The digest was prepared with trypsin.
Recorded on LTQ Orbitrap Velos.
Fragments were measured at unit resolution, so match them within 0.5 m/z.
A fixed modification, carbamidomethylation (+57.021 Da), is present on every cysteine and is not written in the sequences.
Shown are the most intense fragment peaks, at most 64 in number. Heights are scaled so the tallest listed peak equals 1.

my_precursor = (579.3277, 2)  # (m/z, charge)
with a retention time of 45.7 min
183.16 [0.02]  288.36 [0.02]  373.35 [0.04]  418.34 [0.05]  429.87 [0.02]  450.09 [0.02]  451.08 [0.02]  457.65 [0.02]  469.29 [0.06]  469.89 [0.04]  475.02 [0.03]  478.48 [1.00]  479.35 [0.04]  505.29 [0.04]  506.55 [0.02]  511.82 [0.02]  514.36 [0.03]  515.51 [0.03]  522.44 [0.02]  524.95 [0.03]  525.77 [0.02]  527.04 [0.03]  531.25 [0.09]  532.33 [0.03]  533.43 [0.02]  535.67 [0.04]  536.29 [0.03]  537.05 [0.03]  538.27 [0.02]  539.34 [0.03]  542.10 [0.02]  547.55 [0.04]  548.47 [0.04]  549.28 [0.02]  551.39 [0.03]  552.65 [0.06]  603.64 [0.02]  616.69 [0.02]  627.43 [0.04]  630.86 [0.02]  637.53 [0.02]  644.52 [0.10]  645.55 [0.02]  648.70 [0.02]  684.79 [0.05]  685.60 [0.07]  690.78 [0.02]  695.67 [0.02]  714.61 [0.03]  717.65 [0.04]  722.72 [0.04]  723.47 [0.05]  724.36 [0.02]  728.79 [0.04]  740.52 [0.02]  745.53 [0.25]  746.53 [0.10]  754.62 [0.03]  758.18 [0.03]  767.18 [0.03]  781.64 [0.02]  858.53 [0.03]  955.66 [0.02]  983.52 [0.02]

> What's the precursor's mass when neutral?
Take the m/z, subtract 1.00728, multiply what remains by 2, and you get 1156.641 Da.

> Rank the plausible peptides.
SDPITLLKDR - almost certain, 99%

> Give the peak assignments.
{"418.34": "y3", "478.48": "y8 2+", "531.25": "y4", "532.33": "y4 M+1", "644.52": "y5", "645.55": "y5 M+1", "740.52": "b7", "745.53": "y6", "746.53": "y6 M+1", "858.53": "y7"}

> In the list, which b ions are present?
b7.

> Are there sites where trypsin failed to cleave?
Cleavage was missed after K8, for a total of 1.

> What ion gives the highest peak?
m/z 478.48 is due to y8 2+, that is, the last 8 residues (PITLLKDR), charge 2+.

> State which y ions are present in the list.
y3, y4, y5, y6, y7 and y8.